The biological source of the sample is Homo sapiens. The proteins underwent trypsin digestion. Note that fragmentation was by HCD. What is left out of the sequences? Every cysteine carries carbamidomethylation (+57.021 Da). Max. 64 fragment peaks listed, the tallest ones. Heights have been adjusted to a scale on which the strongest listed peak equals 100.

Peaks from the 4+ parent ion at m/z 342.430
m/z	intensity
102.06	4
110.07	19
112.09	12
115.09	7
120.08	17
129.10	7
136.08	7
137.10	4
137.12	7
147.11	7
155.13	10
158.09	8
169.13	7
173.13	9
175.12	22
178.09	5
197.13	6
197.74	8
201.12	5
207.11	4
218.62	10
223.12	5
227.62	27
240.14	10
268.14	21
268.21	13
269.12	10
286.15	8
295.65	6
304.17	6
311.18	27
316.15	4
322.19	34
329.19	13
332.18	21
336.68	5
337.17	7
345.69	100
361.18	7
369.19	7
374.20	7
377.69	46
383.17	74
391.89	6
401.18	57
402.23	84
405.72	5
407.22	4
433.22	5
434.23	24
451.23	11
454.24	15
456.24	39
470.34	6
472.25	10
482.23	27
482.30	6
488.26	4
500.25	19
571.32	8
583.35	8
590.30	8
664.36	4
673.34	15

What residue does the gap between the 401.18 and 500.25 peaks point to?
A difference of 99.07 is observed; it matches valine (V), residue mass 99.07.

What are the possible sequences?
{"ERDVIM[Oxidation]REFR": "90%"}

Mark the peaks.
175.12 [y1] | 322.19 [y2] | 451.23 [y3] | 304.17 [y4^2] | 377.69 [y5^2] | 434.23 [y6^2] | 361.18 [y8^3] | 286.15 [b2] | 401.18 [b3] | 500.25 [b4] | 158.09 [y1-NH3] | 433.22 [y3-H2O] | 590.30 [y4-NH3] | 295.65 [y4-NH3^2] | 345.69 [y5-CH4SO^2] | 402.23 [y6-CH4SO^2] | 268.14 [b2-H2O] | 269.12 [b2-NH3] | 383.17 [b3-H2O] | 482.23 [b4-H2O] | 102.06 [a1] | 472.25 [a4] | 112.09 [imm(R-NH3)] | 120.08 [imm(F)]

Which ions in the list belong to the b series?
b2, b3 and b4.